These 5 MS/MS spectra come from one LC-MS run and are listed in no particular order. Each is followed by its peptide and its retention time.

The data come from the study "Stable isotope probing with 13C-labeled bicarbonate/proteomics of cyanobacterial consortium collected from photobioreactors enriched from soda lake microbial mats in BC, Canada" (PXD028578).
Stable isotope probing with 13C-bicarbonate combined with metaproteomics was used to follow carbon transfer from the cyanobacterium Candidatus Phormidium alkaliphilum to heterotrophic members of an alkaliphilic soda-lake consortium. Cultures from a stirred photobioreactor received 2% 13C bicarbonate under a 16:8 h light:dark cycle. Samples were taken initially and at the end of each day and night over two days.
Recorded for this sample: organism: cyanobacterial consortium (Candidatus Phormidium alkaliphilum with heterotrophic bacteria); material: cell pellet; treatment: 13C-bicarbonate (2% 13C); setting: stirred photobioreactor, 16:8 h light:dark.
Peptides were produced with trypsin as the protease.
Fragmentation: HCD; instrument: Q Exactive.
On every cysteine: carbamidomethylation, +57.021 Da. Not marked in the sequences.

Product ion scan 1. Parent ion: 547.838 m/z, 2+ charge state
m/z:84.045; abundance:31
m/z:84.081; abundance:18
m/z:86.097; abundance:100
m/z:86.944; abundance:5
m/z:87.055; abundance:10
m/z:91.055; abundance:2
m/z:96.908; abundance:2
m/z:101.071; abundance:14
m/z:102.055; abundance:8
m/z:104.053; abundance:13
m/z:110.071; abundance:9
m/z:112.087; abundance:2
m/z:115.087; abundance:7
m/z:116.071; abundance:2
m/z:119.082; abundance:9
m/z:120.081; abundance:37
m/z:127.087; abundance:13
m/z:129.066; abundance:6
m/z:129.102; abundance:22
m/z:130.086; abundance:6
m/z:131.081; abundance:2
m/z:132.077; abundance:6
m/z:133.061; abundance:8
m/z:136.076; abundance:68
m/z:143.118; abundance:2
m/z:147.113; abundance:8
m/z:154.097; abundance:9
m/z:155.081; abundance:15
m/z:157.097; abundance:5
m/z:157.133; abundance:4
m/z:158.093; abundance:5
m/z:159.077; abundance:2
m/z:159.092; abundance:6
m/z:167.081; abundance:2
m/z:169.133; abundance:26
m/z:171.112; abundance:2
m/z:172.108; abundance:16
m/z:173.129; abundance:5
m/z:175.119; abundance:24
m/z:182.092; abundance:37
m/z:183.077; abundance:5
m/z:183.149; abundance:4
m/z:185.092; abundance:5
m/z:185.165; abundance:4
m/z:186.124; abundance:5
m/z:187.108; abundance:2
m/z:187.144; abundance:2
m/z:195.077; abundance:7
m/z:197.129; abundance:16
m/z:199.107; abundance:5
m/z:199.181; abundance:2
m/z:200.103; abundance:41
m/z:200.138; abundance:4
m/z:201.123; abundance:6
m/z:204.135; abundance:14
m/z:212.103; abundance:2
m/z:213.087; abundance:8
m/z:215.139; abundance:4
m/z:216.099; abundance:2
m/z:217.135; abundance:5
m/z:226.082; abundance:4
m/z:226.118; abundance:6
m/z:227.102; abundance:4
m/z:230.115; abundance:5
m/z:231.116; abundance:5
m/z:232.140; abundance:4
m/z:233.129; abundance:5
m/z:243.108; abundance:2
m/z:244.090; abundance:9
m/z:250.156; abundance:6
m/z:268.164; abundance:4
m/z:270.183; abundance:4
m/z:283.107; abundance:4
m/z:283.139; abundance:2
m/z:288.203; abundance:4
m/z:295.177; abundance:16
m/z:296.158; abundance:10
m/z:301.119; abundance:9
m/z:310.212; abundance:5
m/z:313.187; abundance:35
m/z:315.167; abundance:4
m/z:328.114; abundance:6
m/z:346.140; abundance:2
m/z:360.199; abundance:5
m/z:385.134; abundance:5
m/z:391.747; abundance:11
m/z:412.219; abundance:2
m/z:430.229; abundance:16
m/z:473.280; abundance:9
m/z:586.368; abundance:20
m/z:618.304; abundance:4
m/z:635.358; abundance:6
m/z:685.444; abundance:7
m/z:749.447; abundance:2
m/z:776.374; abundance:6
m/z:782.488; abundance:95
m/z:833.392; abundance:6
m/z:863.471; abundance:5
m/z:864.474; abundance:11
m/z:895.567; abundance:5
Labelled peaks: 86.097 L/I immonium | 782.488 y7 | 200.103 b2 | 182.092 b2-H2O | 313.187 b3 | 84.045 Q-NH3 immonium | 169.133 int(PV-CO) | 175.119 y1 | 586.368 y5 | 197.129 int(PV) | 172.108 a2 | 295.177 b3-H2O | 101.071 a1 | 391.747 y7++ | 296.158 b3-NH3 | 473.280 y4 | 158.093 y1-NH3 | 310.212 int(IPV) | 183.077 b2-NH3 | 360.199 y3 | 895.567 y8 | 232.140 y2 | 112.087 R-NH3 immonium
Sequence: QAIPVILQGR - firm
Retention time: 120.1 min

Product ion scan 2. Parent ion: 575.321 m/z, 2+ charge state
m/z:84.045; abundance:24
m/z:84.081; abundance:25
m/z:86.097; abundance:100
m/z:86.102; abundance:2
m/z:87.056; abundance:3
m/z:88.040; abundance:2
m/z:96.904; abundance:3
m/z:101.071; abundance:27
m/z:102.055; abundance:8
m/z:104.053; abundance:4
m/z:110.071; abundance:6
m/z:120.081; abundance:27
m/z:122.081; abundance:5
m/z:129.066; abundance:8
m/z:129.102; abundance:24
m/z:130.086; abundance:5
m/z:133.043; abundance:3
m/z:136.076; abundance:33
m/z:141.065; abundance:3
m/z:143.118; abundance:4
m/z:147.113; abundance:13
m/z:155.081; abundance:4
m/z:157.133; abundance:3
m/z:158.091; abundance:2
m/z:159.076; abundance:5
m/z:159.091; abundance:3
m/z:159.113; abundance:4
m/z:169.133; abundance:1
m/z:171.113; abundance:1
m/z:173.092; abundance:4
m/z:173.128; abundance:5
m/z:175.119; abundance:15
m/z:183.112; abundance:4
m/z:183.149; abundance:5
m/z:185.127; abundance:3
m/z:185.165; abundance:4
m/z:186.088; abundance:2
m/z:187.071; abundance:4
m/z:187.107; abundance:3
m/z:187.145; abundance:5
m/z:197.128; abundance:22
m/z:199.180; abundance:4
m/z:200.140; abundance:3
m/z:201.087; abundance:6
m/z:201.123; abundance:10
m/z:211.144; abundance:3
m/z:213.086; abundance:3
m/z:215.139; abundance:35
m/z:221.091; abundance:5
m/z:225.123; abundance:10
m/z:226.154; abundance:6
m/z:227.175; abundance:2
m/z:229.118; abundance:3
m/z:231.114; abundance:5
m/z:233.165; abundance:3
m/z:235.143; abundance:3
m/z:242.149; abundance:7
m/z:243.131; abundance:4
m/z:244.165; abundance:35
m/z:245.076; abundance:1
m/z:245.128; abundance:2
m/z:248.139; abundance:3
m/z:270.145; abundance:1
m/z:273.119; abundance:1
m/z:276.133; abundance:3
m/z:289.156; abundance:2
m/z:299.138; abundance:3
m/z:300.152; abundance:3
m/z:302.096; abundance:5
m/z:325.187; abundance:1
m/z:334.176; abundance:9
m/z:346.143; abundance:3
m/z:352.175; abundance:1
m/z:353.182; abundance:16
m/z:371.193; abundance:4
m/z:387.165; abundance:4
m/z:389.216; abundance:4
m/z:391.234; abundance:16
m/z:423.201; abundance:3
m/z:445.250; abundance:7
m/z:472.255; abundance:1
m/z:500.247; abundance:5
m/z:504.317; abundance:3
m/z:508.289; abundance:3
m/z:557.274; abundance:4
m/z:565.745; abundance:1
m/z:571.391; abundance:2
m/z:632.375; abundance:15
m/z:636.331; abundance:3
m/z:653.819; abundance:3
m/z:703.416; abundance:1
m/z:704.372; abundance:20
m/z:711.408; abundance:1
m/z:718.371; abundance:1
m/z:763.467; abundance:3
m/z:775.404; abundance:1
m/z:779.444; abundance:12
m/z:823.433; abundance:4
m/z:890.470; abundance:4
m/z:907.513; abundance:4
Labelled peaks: 86.097 L/I immonium | 215.139 a2 | 244.165 y2 | 101.071 Q immonium | 120.081 F immonium | 84.081 K-NH3 immonium | 84.045 E-H2O immonium | 129.102 y1-H2O | 391.234 y3 | 353.182 b3-H2O | 632.375 y6 | 147.113 y1 | 779.444 y7 | 225.123 b2-H2O | 129.066 int(GA) | 102.055 a1 | 242.149 int(IQ) | 226.154 y2-H2O | 130.086 y1-NH3 | 500.247 b4-H2O | 243.131 b2 | 890.470 y8-NH3 | 557.274 b5-H2O | 389.216 int(IQF) | 371.193 b3 | 157.133 int(AI-CO) | 504.317 y4 | 276.133 int(QF) | 185.127 int(AI) | 248.139 int(QF-CO) | 245.128 int(FP)
Sequence: EIQFGAIFPK - firm
Retention time: 158.8 min

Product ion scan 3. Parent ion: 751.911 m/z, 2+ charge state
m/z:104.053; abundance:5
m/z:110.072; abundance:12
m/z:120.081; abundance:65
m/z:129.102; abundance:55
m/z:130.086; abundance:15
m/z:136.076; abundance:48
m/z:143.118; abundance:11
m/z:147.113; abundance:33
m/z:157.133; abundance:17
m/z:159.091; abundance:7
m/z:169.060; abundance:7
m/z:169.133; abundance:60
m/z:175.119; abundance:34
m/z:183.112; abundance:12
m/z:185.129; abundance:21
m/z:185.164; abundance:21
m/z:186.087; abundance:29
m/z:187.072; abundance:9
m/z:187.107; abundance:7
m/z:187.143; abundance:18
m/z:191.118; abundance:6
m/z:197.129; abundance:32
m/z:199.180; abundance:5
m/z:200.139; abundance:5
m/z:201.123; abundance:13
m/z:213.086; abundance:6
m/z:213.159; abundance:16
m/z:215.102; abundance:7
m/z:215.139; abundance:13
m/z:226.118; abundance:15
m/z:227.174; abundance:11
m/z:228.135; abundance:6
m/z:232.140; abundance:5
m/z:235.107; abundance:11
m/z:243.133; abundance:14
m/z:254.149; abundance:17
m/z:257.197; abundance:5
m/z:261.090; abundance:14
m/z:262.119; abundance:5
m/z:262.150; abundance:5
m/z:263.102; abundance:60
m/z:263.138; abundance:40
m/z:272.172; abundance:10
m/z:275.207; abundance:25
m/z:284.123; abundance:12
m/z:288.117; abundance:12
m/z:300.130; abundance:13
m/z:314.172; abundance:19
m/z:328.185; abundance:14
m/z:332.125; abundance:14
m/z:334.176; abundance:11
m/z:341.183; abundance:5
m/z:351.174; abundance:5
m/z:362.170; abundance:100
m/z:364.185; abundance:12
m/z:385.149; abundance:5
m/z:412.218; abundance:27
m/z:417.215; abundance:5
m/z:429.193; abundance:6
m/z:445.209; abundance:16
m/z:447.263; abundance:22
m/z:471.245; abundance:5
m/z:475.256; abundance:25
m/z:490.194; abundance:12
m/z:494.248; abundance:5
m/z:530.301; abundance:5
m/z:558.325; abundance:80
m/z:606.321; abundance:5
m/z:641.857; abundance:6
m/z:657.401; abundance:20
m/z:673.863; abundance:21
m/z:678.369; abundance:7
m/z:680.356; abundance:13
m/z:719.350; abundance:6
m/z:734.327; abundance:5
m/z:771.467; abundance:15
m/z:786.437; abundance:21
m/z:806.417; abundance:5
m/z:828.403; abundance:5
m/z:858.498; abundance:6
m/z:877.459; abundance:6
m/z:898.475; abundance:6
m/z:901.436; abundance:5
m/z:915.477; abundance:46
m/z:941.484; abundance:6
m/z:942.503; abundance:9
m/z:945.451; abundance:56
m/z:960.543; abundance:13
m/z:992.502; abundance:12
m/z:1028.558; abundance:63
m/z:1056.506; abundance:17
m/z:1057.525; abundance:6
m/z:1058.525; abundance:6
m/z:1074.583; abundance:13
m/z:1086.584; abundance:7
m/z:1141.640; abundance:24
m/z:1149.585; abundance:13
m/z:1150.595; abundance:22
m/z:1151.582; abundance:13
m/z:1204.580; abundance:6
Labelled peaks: 362.170 b3 | 558.325 y5 | 120.081 F immonium | 1028.558 y9 | 263.102 b2 | 129.102 y1-H2O | 915.477 y8 | 147.113 y1 | 412.218 int(PADK) | 275.207 y2 | 475.256 b4 | 1141.640 y10 | 447.263 a4 | 786.437 y7 | 130.086 y1-NH3 | 328.185 int(DVI) | 284.123 int(PAD) | 235.107 a2 | 334.176 a3 | 678.369 y12++ | 257.197 y2-H2O | 471.245 int(LEEV) | 828.403 b7-H2O
Sequence: FDVILEEVPADKK - firm
Retention time: 121.8 min

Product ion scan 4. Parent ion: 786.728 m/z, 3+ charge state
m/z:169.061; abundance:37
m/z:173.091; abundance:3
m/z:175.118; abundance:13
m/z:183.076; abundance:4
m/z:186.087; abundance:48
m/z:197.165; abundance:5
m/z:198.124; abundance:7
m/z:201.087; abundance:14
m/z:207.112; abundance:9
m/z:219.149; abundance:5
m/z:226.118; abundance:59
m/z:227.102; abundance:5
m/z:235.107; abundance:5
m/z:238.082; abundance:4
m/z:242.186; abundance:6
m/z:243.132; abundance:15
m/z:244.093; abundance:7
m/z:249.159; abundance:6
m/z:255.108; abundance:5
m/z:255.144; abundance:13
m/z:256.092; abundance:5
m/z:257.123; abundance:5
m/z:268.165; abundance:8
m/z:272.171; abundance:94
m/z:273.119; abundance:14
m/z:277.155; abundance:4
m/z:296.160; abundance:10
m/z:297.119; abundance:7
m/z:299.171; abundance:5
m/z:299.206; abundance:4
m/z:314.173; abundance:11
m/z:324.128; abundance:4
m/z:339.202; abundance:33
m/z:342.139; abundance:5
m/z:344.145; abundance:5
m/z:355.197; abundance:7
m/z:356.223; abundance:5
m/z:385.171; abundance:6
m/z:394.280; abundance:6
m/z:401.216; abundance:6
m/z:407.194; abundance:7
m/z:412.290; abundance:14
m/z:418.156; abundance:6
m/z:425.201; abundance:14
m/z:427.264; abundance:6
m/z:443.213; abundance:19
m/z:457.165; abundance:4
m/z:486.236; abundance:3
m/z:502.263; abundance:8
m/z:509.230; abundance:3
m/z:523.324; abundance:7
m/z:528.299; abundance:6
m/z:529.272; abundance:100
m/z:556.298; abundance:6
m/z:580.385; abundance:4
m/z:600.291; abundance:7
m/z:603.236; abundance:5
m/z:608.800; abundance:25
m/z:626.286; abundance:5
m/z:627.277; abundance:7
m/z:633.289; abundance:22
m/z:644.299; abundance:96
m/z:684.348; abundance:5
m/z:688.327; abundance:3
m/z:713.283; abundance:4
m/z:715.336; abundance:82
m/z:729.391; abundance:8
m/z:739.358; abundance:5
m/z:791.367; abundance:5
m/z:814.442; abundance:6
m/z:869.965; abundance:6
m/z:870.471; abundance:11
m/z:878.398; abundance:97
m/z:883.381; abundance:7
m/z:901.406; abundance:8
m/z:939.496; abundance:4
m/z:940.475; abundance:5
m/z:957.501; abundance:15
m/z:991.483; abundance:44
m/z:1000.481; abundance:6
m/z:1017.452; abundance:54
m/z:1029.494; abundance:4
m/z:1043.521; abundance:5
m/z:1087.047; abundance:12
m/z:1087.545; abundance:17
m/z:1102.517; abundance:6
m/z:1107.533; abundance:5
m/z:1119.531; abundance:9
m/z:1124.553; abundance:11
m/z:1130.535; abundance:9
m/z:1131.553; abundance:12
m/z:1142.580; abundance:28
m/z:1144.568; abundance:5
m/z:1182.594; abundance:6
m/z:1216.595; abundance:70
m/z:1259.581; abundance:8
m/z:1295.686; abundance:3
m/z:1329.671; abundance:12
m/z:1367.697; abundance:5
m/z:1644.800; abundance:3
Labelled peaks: 529.272 y5 | 878.398 y8 | 644.299 y6 | 272.171 y2 | 715.336 y7 | 1216.595 y11 | 226.118 int(PQ) | 186.087 b2 | 991.483 y9 | 169.061 b2-NH3 | 339.202 int(LPQ) | 1142.580 b11 | 608.800 y11++ | 1087.545 y20++ isotope | 201.087 int(AE) | 412.290 int(GLKL) | 273.119 b3 | 175.118 y1 | 255.144 y2-NH3 | 1087.047 y20++ | 1329.671 y12 | 870.471 y16-NH3++ isotope | 1119.531 y10 | 207.112 int(YA-CO) | 729.391 y13++ | 901.406 b9 | 502.263 int(PQIY) | 244.093 int(DQ) | 883.381 b9-H2O | 198.124 int(PQ-CO) | 600.291 y11-NH3++ | 627.277 y6-NH3 | 249.159 int(IY-CO) | 418.156 int(QSSD) | 427.264 int(QGLK) | 869.965 y16-NH3++ | 814.442 y15++ | 242.186 int(LK) | 401.216 y3 | 1102.517 y10-NH3 | 255.108 b3-H2O | 299.171 int(QGL) | 256.092 b3-NH3 | 626.286 y6-H2O | 257.123 int(QQ) | 227.102 int(EP) | 603.236 b6 | 1043.521 y19++ | 235.107 int(YA) | 342.139 b4-H2O | 1367.697 b13 | 684.348 b13++ | 457.165 b5-H2O | 1029.494 b10 | 299.206 int(GLK) | 183.076 int(AE-H2O) | 277.155 int(IY) | 713.283 b7-H2O | 173.091 int(AE-CO) | 688.327 int(PQIYAN[Deamidated])
Sequence: GQSSDQQGLKLPQIYAN[Deamidated]GAEPR - firm
Retention time: 123.6 min

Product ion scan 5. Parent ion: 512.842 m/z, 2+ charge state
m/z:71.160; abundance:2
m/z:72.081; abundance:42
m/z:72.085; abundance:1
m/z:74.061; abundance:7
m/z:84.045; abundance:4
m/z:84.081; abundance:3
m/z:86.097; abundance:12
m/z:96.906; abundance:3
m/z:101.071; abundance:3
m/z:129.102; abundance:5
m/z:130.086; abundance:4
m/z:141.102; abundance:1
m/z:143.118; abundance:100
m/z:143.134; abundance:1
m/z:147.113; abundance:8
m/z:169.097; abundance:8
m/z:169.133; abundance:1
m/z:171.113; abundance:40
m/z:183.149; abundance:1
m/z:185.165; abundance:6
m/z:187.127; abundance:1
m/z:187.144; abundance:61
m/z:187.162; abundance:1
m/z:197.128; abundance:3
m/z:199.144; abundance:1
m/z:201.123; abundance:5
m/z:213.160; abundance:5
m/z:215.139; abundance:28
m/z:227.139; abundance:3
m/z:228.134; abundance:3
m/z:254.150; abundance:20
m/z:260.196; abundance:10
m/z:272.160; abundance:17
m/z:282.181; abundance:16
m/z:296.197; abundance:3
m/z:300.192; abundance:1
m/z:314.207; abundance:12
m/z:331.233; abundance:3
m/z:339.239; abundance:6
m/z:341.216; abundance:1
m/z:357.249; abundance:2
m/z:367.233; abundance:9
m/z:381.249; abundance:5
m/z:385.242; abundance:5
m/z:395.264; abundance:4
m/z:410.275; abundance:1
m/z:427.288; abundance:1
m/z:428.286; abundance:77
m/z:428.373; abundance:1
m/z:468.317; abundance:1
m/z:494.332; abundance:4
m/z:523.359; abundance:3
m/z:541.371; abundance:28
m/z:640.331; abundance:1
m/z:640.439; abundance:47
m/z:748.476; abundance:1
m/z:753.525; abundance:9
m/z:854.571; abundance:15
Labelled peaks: 640.439 y6 | 72.081 V immonium | 541.371 y5 | 282.181 int(APL) | 314.207 b3 | 86.097 L/I immonium | 260.196 y2 | 367.233 b4-H2O | 147.113 y1 | 385.242 b4 | 381.249 int(VAPL) | 129.102 y1-H2O | 201.123 b2 | 395.264 int(APLL) | 130.086 y1-NH3 | 296.197 b3-H2O | 84.081 K-NH3 immonium | 357.249 a4
Sequence: SLLAVAPLLK - firm
Retention time: 152.9 min